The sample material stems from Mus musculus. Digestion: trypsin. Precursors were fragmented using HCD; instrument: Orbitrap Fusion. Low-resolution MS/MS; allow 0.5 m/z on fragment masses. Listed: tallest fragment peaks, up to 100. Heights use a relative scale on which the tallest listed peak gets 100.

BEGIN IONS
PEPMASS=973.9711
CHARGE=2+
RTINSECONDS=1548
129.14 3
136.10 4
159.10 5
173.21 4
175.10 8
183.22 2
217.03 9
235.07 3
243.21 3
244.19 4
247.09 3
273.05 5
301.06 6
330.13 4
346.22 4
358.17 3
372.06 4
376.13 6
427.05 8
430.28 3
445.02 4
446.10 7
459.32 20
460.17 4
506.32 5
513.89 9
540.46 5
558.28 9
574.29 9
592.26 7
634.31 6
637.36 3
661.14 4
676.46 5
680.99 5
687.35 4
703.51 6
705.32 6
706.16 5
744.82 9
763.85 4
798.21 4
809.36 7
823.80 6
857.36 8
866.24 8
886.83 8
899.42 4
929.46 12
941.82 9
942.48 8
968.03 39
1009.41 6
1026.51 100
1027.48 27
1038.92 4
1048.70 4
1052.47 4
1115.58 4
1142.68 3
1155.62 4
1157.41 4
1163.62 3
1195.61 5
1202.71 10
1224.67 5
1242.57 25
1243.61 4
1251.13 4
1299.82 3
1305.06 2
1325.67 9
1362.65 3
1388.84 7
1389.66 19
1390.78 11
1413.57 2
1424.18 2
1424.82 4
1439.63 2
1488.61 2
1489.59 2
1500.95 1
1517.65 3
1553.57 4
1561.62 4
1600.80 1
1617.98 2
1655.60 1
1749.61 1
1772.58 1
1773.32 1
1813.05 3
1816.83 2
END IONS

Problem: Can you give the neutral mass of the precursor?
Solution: Subtract 1.00728 from the m/z and multiply the result by 2: 1945.928 Da.

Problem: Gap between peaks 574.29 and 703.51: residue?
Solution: The gap comes to 129.22. The residue that fits is glutamate (E), residue mass 129.04.

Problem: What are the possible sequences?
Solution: SEIEVM(ox)SEPPEEKVTAR, very high

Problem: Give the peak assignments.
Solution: 175.10 = y1 | 217.03 = b2 | 446.10 = y4 | 459.32 = b4 | 460.17 = b4 M+1 | 513.89 = y9^2 | 558.28 = b5 | 574.29 = y5 | 687.35 = b6-H2O | 703.51 = y6 | 705.32 = b6 | 744.82 = y13^2 | 809.36 = y14^2 | 866.24 = y15^2 | 929.46 = y8 | 1009.41 = y9-NH3 | 1026.51 = y9 | 1027.48 = y9 M+1 | 1115.58 = b10 | 1155.62 = y10 | 1224.67 = y11-H2O | 1242.57 = y11 | 1243.61 = y11 M+1 | 1389.66 = y12 | 1390.78 = y12 M+1 | 1488.61 = y13 | 1489.59 = y13 M+1

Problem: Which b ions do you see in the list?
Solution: b2, b4, b5, b6 and b10.